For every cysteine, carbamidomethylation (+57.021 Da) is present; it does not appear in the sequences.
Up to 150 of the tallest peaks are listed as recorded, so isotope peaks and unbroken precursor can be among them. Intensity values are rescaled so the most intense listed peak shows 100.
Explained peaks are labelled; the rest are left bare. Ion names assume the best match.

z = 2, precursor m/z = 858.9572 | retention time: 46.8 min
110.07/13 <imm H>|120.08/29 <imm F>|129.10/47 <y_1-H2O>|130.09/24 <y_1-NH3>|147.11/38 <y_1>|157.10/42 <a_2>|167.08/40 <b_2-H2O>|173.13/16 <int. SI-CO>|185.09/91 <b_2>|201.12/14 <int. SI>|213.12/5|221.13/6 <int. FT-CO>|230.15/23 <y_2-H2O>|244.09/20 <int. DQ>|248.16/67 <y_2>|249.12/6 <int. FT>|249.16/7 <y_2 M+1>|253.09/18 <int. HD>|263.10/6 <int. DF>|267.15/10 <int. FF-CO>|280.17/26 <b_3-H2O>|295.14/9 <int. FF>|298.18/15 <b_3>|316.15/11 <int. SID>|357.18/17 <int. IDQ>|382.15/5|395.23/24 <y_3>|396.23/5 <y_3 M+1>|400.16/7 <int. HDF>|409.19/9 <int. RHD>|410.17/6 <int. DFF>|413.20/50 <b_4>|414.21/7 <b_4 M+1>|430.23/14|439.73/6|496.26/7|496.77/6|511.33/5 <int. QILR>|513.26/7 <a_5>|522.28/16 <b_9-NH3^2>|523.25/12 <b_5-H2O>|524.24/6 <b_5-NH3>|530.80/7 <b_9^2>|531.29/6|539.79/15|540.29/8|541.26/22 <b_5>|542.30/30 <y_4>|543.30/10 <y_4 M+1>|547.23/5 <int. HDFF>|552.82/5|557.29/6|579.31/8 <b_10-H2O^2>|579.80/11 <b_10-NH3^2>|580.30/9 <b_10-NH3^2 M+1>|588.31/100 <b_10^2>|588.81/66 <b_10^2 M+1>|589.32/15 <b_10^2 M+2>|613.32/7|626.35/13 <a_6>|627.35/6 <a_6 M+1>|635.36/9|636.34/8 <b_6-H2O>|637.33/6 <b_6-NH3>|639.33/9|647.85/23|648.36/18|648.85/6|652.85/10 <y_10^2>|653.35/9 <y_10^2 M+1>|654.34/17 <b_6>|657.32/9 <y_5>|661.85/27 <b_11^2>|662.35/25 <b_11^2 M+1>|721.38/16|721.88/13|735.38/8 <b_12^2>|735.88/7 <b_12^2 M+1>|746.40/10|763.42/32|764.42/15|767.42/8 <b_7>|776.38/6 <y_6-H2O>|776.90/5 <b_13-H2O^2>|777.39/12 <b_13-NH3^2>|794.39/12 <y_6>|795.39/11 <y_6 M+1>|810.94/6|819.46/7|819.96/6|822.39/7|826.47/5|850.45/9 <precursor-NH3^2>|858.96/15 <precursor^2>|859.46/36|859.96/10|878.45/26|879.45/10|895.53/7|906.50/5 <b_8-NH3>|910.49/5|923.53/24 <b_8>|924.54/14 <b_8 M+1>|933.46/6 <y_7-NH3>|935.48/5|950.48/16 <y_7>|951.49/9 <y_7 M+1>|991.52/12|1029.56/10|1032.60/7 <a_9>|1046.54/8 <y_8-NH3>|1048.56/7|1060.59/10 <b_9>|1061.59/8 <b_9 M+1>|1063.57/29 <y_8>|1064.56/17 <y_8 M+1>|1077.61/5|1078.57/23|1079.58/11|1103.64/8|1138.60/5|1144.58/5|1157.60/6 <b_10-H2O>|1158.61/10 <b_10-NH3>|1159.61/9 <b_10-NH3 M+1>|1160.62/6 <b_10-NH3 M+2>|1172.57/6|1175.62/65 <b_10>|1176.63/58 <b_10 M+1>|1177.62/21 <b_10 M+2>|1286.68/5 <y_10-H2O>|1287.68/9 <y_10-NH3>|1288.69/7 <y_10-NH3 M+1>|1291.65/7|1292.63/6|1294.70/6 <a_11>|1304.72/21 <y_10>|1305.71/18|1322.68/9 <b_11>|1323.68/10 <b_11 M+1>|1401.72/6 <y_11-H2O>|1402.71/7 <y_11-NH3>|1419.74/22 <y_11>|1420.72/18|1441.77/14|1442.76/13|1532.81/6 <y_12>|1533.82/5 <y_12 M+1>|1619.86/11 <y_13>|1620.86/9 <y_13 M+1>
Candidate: PSIDQILRHDFFTK (confidence 0.99)
Molecular formula: C79H121N21O22
Mass error: +0.2 ppm
Bonds covered: 13 of 13
Neutral mass: 1715.900 Da
Residues the ladder does not order: none

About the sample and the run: Fragmentation type: HCD. Origin: chemical peptide synthesis.